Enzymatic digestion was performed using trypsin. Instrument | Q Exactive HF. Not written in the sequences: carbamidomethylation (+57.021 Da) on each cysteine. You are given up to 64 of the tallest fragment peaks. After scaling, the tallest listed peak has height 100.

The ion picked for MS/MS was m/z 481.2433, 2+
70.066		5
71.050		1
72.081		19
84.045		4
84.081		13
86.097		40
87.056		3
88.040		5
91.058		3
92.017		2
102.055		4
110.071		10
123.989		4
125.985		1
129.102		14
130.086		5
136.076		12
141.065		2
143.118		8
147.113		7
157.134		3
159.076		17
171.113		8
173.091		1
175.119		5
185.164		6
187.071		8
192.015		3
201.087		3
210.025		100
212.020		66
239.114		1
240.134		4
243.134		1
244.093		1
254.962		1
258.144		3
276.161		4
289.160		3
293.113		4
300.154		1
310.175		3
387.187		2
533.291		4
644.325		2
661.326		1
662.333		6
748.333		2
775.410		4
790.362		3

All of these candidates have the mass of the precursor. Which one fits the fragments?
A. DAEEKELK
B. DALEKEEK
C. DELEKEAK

Final answer: B, DALEKEEK.

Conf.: high
Peak annotations: 84.05 [imm. E-18], 84.08 [imm. K-17], 86.10 [imm. L/I], 88.04 [a1], 102.06 [imm. E], 129.10 [y1-18], 130.09 [y1-17], 147.11 [y1], 159.08 [a2], 187.07 [b2], 258.14 [y2-18], 300.15 [b3], 387.19 [y3-18], 533.29 [y4], 644.33 [y5-18], 662.33 [y5], 775.41 [y6]